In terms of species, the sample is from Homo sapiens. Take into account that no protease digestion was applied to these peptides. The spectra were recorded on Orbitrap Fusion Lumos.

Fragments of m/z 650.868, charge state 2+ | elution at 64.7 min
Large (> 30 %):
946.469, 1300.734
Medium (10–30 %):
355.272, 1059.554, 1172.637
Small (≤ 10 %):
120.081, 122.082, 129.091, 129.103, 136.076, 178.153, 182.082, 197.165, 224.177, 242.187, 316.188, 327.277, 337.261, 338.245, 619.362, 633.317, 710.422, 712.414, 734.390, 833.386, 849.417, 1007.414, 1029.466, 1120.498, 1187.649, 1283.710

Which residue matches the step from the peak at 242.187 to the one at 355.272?
Peak-to-peak difference 113.085; matches leucine or isoleucine (L/I), residue mass 113.084.

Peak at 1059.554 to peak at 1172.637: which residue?
A difference of 113.083 is observed; it matches leucine or isoleucine (L/I), residue mass 113.084.

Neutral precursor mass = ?
1299.721 Da, obtained as 2 × (m/z − 1.00728).

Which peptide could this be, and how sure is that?
- KLIPDDVMTRL, probability 0.99

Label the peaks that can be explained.
946.47 y8 | 1300.73 precursor | 1059.55 y9 | 355.27 b3 | 1172.64 y10 | 337.26 b3-H2O | 734.39 y6 | 619.36 y5 | 327.28 a3 | 242.19 b2 | 849.42 y7 | 338.25 b3-NH3 | 224.18 b2-H2O

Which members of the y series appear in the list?
y5, y6, y7, y8, y9 and y10.

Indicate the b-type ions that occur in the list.
b2 and b3.

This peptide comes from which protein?
GTP:AMP phosphotransferase AK3, mitochondrial (AK3, Q9UIJ7), residues 64 to 74.